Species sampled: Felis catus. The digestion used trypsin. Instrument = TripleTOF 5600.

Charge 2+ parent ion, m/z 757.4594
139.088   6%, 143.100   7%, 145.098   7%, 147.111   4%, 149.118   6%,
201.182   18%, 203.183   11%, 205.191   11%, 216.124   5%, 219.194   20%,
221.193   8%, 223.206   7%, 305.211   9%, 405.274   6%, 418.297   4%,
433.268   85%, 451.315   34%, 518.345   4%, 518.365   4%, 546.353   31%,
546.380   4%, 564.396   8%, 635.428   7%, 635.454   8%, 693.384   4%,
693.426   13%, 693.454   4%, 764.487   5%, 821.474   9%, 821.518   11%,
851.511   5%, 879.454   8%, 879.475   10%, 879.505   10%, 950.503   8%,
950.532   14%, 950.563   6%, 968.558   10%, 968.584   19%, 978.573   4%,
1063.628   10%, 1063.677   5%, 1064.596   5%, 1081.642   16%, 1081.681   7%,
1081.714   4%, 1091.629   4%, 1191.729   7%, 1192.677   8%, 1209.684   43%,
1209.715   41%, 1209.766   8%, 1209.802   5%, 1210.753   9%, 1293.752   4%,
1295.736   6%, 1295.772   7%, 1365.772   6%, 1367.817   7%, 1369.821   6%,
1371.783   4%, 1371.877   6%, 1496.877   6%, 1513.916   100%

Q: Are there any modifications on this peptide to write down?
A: Yes. To be listed: an iTRAQ 8-plex tag on the N-terminus and an iTRAQ 8-plex tag on K8.

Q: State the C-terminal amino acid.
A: Residue: lysine (K).

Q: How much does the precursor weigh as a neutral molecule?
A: 1512.904 Da; that is (m/z − 1.00728) times 2.

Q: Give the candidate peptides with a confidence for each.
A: (itraq8)-QIFGEAIK(itraq8)
Certainty: 99%
Also possible: none

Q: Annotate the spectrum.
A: 1513.916 is prec; 433.268 is b(1); 451.315 is y(1); 546.353 is b(2); 968.584 is y(6); 1081.642 is y(7); 950.532 is b(6); 693.426 is b(3); 821.518 is y(5); 1063.628 is b(7); 879.475 is b(5); 305.211 is whole tag; 564.396 is y(2); 635.428 is y(3); 950.563 is y(6)-H2O; 405.274 is a(1); 764.487 is y(4); 518.365 is a(2)

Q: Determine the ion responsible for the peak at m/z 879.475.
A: The annotation at m/z 879.475 is b(5), which stands for the first 5 residues (QIFGE), charge 1+.

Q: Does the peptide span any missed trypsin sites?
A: Zero missed sites.

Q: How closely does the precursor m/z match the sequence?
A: Against the calculated m/z of 757.4635, the error is -5.5 ppm.